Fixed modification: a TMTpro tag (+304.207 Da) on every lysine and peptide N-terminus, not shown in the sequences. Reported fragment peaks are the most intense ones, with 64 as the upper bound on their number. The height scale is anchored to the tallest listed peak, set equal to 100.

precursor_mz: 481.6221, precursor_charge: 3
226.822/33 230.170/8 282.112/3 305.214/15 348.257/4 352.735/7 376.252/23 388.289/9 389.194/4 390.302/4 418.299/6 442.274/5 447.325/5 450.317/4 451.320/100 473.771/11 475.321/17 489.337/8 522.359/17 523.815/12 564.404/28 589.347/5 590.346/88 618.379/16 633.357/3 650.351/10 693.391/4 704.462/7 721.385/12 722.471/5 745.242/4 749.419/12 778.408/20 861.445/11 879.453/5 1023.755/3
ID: AVDMGTIK [almost certain, 99%]
Modified residues: only the fixed ones; Chemical formula: C51[13C]14H113N11[15N]4O18S; Calculated mass: 1441.8460 Da; Explained intensity: 66%; Bonds covered: 7 of 7; Protein: Uncharacterized protein (Bd1012, Q6MP53); Location: 949-956; Species: Bdellovibrio bacteriovorus; Order not fixed by the main ion series: none
Fragment matches: 451.320 [y1]; 590.346 [b3]; 564.404 [y2]; 376.252 [b1]; 778.408 [b5]; 475.321 [b2]; 305.214 [intact tag]; 721.385 [b4]; 861.445 [b6-18]; 704.462 [y4-18]; 352.735 [y4-18^2+]; 879.453 [b6]; 722.471 [y4]; 447.325 [a2]; 348.257 [a1]; 693.391 [a4]

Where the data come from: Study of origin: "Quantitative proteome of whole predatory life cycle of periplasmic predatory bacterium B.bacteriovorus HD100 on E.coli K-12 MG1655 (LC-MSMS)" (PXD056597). Species: Bdellovibrio bacteriovorus HD100. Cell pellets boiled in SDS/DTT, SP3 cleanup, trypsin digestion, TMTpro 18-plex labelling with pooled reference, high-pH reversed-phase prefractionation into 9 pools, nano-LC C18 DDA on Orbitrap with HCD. Proteolysis was carried out with trypsin. Note that the instrument was Orbitrap Fusion Lumos.